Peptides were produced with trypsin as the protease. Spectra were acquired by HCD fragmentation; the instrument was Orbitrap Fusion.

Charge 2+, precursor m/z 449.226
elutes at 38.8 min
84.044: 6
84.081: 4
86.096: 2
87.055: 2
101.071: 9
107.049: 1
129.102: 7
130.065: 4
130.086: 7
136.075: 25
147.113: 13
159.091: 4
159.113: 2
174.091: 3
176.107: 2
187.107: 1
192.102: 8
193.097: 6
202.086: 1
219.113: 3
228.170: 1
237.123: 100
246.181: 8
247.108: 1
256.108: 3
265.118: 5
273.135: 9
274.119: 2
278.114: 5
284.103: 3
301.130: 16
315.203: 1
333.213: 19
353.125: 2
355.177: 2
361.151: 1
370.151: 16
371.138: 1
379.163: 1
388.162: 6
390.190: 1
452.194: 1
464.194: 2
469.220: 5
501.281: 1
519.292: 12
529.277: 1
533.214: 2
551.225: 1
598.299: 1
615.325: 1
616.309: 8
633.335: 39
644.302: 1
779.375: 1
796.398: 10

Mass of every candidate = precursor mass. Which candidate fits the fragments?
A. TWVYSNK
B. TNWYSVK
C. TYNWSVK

C

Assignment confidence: 99%
Annotation:
147.113 y1
246.181 y2
333.213 y3
519.292 y4
633.335 y5
796.398 y6
265.118 b2
379.163 b3
129.102 y1-H2O
130.086 y1-NH3
228.170 y2-H2O
315.203 y3-H2O
501.281 y4-H2O
615.325 y5-H2O
616.309 y5-NH3
779.375 y6-NH3
390.190 y6-NH3²⁺
247.108 b2-H2O
361.151 b3-H2O
237.123 a2
159.113 internal SV-CO
187.107 internal SV
256.108 internal WS-H2O
273.135 internal NW-CO
274.119 internal WS
278.114 internal YN
301.130 internal NW
370.151 internal NWS-H2O
388.162 internal NWS
464.194 internal YNW
551.225 internal YNWS
84.081 imm(K-NH3)
87.055 imm(N)
136.075 imm(Y)
159.091 imm(W)